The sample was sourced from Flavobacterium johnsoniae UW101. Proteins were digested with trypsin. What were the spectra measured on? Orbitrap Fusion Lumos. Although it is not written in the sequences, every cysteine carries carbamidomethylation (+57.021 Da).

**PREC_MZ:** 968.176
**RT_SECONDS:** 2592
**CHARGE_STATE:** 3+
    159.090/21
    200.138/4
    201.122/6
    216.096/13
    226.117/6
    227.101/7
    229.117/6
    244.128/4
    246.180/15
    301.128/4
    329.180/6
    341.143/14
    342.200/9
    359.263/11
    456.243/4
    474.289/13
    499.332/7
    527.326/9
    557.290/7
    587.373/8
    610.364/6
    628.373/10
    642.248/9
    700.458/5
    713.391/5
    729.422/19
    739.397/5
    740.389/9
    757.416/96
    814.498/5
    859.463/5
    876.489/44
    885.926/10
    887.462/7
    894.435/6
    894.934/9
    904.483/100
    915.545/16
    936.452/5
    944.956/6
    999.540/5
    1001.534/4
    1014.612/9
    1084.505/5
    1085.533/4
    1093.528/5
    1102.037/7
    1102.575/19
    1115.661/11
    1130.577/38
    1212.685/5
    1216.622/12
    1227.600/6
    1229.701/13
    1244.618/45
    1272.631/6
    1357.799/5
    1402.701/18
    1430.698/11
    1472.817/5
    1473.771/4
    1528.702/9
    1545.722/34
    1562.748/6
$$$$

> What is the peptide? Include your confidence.
RLGSITEFPENWDKNTVTNLLDLVK - 0.99

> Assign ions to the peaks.
904.483 [b8], 757.416 [b7], 1244.618 [b11], 876.489 [a8], 1130.577 [b10], 1545.722 [b13], 159.090 [W immonium], 729.422 [a7], 1102.575 [a10], 1402.701 [a12], 915.545 [y8], 246.180 [y2], 341.143 [int(PEN)], 1229.701 [y11], 474.289 [y4], 216.096 [int(NT)], 1216.622 [a11], 359.263 [y3], 1430.698 [b12], 1115.661 [y10], 628.373 [b6], 885.926 [b15-NH3^2+], 527.326 [b5], 894.934 [b15^2+ isotope], 342.200 [int(LLD)], 642.248 [int(PENWD)], 1014.612 [y9], 740.389 [b7-NH3], 1528.702 [b13-NH3], 587.373 [y5], 499.332 [a5], 227.101 [int(PE)], 1102.037 [b19^2+], 887.462 [b8-NH3], 1227.600 [b11-NH3], 944.956 [b16^2+], 1272.631 [b22^2+], 229.117 [int(LD)], 201.122 [int(SI)], 894.435 [b15^2+], 610.364 [b6-H2O], 329.180 [int(TNL)], 1093.528 [b19-NH3^2+], 700.458 [y6], 814.498 [y7], 1212.685 [y11-NH3], 936.452 [b16-NH3^2+], 1472.817 [y13], 1357.799 [y12], 301.128 [int(NW)], 244.128 [int(DK)], 456.243 [int(NLLD)], 1001.534 [b9]

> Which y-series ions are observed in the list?
y2, y3, y4, y5, y6, y7, y8, y9, y10, y11, y12 and y13.

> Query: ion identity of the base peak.
m/z 904.483 is due to b8, that is, the first 8 residues (RLGSITEF), charge 1+.

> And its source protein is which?
Candidate esterase Carbohydrate esterase family 1 (Fjoh_4810, A5FAG7), residues 181 to 205.

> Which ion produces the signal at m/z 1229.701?
The ion observed at m/z 1229.701 is y11. It represents the last 11 residues (NTVTNLLDLVK), charge 1+.